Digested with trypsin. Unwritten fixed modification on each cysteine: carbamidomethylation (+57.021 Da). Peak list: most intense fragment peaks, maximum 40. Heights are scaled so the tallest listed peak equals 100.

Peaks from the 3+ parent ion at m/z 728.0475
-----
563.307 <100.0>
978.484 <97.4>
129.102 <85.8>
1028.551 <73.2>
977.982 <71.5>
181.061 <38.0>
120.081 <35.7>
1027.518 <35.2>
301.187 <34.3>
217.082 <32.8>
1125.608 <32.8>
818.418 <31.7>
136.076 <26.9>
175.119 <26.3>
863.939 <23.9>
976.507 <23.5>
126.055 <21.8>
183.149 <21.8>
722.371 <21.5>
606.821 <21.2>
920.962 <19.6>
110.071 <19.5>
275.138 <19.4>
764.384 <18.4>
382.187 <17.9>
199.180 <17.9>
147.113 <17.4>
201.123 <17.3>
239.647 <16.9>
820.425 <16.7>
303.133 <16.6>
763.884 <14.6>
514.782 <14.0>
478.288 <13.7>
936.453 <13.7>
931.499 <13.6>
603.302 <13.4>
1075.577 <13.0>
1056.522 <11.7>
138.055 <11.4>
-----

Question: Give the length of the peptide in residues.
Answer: The peptide has 18 residues.

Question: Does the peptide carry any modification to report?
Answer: No modification to report.

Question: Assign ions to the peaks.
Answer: 175.119: y1, 478.288: y3, 239.647: y3^2+, 763.884: y12^2+, 820.425: y13^2+, 863.939: y14^2+, 920.962: y15^2+, 977.982: y16^2+, 1027.518: y17^2+, 931.499: b8, 120.081: Imm-F, 764.384: y12^2+ 13C, 978.484: y16^2+ 13C

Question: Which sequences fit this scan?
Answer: {"KVNNSIQFLSETVEDFRR": "very strong"}

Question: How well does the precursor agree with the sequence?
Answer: Expected m/z 728.0466; deviation +1.3 ppm.

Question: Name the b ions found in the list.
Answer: b8.

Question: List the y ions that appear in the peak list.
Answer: y1, y3, y12, y13, y14, y15, y16 and y17.